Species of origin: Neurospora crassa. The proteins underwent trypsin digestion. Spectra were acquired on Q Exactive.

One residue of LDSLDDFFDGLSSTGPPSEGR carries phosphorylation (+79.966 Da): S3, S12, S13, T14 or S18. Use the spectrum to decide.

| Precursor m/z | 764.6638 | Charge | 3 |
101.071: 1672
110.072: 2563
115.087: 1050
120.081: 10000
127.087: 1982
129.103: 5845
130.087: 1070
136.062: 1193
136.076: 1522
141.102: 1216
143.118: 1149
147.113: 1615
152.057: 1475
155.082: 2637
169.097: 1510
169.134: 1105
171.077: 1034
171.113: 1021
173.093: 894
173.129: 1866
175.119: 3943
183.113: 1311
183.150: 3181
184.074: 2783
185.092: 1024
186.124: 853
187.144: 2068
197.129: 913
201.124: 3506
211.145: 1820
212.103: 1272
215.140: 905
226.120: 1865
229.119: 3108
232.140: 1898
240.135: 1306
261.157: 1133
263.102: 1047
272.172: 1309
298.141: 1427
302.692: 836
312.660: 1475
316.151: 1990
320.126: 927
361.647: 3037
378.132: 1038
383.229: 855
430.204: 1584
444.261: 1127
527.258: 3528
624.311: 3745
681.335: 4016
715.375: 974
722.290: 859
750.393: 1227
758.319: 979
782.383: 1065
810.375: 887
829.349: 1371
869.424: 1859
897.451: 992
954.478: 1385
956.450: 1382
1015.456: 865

The position is S18, as in LDSLDDFFDGLSSTGPPS(ph)EGR. S18 accounts for y6^2+ at 361.647 and y6 at 722.290, which T14 cannot do. Judged by y6^2+ at 361.647 and y6 at 722.290, the fit is to S18 and not to S13. ion(s): y6^2+ at 361.647 and y6 at 722.290 | fits: S18 | does not fit: S12.

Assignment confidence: secure, 99%
Explained peaks:
- immonium F, 120.08
- int GP-28, 127.09
- int GL-28, 143.12
- int GP, 155.08
- int GL, 171.11
- y1, 175.12
- a2, 201.12
- b2, 229.12
- y2, 232.14
- int DF, 263.10
- b3-18, 298.14
- y6-98^2+, 312.66
- b3, 316.15
- int FDG, 320.13
- y6^2+, 361.65
- int DDF, 378.13
- y4-98, 430.20
- y5-98, 527.26
- y6-98, 624.31
- y7-98, 681.34
- y6, 722.29
- y8-98, 782.38
- y10-98, 956.45